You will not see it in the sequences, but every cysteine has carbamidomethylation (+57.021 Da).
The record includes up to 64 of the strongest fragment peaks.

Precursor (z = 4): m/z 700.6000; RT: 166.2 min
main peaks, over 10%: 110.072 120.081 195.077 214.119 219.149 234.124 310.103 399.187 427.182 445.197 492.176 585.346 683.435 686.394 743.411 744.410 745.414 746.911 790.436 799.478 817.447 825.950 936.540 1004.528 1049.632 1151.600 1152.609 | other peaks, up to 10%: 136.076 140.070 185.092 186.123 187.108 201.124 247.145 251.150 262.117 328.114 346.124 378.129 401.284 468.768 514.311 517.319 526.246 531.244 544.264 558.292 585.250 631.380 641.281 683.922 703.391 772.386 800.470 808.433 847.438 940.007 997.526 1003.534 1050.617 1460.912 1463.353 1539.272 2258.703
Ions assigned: y4 at 514.311, y5 at 585.346, y6 at 686.394, y7 at 799.478, y8 at 936.540, y8++ at 468.768, y9 at 1049.632, y12++ at 703.391, y13++ at 746.911, y14++ at 790.436, y15++ at 825.950, y17++ at 940.007, y18++ at 997.526, b3 at 346.124, b4 at 445.197, b5 at 544.264, y15-NH3++ at 817.447, b3-H2O at 328.114, b4-H2O at 427.182, b5-H2O at 526.246, b6-H2O at 641.281, int LH at 251.150, int N[Deamidated]FD at 378.129, immonium H at 110.072, immonium F at 120.081
Peptide: ETDVVN[Deamidated]FDDIASSENLLHLTANRPK
Certainty: 98%
Mods: deamidation on N6
Calculated mass: 2798.3723 Da
Precursor mass error: -0.5 ppm
Bonds covered: 15 of 24
Protein match: CD2-associated protein (CD2AP, Q9Y5K6)
Residues: 471-495

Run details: Species sampled: Homo sapiens. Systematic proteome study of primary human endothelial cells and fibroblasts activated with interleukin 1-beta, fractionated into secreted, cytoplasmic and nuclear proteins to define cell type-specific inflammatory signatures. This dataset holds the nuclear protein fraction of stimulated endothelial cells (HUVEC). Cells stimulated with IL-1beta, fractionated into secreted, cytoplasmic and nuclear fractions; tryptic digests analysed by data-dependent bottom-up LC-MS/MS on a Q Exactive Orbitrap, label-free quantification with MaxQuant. Sample details: strain: HUVEC (primary human umbilical vein endothelial cells); material: endothelial cells; treatment: interleukin 1-beta; extract: nuclear protein fraction; method: label-free DDA, Q Exactive. The digesting enzyme was trypsin. Fragmented using HCD.